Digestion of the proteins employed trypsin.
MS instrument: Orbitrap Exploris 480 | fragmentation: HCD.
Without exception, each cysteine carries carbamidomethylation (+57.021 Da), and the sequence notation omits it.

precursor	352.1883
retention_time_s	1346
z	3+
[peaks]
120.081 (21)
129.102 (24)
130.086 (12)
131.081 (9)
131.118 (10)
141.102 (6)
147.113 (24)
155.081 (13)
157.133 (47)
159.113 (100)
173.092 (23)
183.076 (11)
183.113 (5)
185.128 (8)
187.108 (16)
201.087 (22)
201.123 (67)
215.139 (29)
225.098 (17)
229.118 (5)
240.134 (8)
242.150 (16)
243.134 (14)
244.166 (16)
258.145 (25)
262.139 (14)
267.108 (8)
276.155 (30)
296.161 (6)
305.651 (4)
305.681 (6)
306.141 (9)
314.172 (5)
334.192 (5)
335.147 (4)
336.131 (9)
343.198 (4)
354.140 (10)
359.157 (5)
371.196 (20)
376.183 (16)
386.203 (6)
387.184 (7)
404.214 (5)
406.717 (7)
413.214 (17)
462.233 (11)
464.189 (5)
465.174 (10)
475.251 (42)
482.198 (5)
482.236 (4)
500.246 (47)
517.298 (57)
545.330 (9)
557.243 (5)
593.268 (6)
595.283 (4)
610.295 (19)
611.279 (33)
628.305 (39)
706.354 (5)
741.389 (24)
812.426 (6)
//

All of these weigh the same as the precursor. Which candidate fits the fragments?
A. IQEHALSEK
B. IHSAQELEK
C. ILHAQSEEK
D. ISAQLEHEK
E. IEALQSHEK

E; IEALQSHEK. Match counts for b and y ions: 4 for A, 2 for B, 2 for C, 4 for D and 11 for E.

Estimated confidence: very high, 99%
Ion assignments:
y4 500.246
y5 628.305
y5-NH3 611.279
y2 276.155
a2 215.139
y2-H2O 258.145
y1-H2O 129.102
y6 741.389
y1 147.113
y6++ 371.196
y5-H2O 610.295
y3 413.214
b2 243.134
y1-NH3 130.086
y8-H2O++ 462.233
SHE internal 354.140
y5-NH3++ 306.141
SHE-H2O internal 336.131
y7++ 406.717
b3-H2O 296.161
y7 812.426
b3 314.172
QSHE internal 482.198
y5-H2O++ 305.651
y4-H2O 482.236